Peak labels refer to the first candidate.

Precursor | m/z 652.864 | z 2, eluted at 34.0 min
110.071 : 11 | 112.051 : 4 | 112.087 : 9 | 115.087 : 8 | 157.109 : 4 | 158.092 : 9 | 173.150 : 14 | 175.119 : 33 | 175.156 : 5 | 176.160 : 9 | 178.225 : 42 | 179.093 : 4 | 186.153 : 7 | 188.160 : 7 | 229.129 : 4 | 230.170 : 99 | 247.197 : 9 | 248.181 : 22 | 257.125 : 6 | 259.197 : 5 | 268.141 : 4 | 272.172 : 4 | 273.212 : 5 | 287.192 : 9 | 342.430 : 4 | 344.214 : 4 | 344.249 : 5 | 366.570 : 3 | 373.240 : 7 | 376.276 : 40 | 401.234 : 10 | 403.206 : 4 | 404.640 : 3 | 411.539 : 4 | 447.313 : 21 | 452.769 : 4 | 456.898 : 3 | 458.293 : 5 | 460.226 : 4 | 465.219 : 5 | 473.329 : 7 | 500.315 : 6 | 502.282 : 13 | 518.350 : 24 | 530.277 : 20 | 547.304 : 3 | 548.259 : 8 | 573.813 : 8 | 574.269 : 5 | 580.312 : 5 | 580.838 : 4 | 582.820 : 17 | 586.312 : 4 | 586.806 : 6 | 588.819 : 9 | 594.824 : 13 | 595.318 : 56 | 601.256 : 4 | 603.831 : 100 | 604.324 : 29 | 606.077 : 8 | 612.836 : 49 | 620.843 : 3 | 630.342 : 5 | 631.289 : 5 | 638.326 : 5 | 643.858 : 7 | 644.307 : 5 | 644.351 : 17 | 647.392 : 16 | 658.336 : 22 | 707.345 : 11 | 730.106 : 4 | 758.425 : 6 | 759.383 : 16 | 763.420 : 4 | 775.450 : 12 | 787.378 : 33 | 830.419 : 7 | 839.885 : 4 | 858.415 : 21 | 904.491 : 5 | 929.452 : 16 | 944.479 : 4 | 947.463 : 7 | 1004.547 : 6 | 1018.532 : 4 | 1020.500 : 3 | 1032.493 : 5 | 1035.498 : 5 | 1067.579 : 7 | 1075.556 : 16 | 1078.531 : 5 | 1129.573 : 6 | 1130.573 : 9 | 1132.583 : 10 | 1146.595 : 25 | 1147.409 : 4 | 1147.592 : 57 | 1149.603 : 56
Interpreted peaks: 376.276 (y(1) +K(tmt)), 447.313 (y(2) +A), 518.350 (y(3) +A), 647.392 (y(4) +E), 775.450 (y(5) +Q), 904.491 (y(6) +E), 1018.532 (y(7) +N), 287.192 (b(1) +(tmt)-G), 401.234 (b(2) +N), 530.277 (b(3) +E), 658.336 (b(4) +Q), 787.378 (b(5) +E), 858.415 (b(6) +A), 929.452 (b(7) +A), 758.425 (y(5)-NH3), 259.197 (a(1)), 373.240 (a(2)), 502.282 (a(3)), 630.342 (a(4)), 759.383 (a(5)), 830.419 (a(6)), 643.858 (precursor-H2O++), 644.351 (precursor-NH3++), 230.170 (tag ion)
Peptide candidates:
1. (tmt)-GNEQEAAK(tmt) (firm)
Modifications: a TMT 6/10/11-plex tag on the N-terminus and a TMT 6/10/11-plex tag on K8
Calculated mass: 1303.7138 Da
Bonds covered: 7 of 7
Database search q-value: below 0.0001
Protein's organism: Mus musculus

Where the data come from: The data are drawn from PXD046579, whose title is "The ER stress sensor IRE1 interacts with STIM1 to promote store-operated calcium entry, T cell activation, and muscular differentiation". The sample was prepared from Mus musculus. Lysis, trypsin digestion, TMT labelling, pooling, Fe-NTA phosphopeptide enrichment; nanoLC C18 180 min gradient on Orbitrap Fusion Lumos, DDA with HCD MS2 in Orbitrap. Digest: trypsin. Peptides were fragmented with HCD and the spectra were recorded on Orbitrap Fusion Lumos.